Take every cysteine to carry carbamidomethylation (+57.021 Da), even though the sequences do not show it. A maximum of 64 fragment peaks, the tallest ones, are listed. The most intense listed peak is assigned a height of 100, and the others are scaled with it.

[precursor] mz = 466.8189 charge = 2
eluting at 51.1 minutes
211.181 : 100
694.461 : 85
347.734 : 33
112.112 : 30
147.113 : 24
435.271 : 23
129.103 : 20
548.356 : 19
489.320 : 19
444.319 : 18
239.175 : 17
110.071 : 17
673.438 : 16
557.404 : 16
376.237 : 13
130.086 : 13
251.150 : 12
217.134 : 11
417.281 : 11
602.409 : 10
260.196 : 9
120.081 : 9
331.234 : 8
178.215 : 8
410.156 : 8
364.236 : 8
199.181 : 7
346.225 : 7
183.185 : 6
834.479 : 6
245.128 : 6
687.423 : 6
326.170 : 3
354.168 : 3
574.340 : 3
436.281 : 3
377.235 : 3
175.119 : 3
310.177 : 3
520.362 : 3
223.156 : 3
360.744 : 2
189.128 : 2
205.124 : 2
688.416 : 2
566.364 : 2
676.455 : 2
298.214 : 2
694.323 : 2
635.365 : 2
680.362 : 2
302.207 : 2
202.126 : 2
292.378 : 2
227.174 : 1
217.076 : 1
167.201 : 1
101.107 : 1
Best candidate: (+26)-VIHLLALK
How sure: 80%
Fragment assignments:
m/z 147.11: y1
m/z 260.20: y2
m/z 331.23: y3
m/z 444.32: y4
m/z 557.40: y5
m/z 694.46: y6
m/z 347.73: y6(2+)
m/z 239.18: b2
m/z 376.24: b3
m/z 489.32: b4
m/z 602.41: b5
m/z 673.44: b6
m/z 129.10: y1-18
m/z 130.09: y1-17
m/z 211.18: a2
m/z 199.18: internal-LL-28
m/z 223.16: internal-IH-28
m/z 227.17: internal-LL
m/z 251.15: internal-IH
m/z 298.21: internal-LLA
m/z 364.24: internal-IHL
m/z 435.27: internal-HLLA
m/z 101.11: imm K
m/z 110.07: imm H

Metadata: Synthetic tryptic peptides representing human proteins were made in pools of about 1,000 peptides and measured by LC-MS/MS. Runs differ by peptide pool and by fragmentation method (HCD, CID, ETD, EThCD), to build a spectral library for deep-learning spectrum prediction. Sample conditions: run type: standard; material: synthetic tryptic peptide pool. Instrument: Orbitrap Fusion ETD; fragmentation: HCD. Sample: chemically synthesised peptides.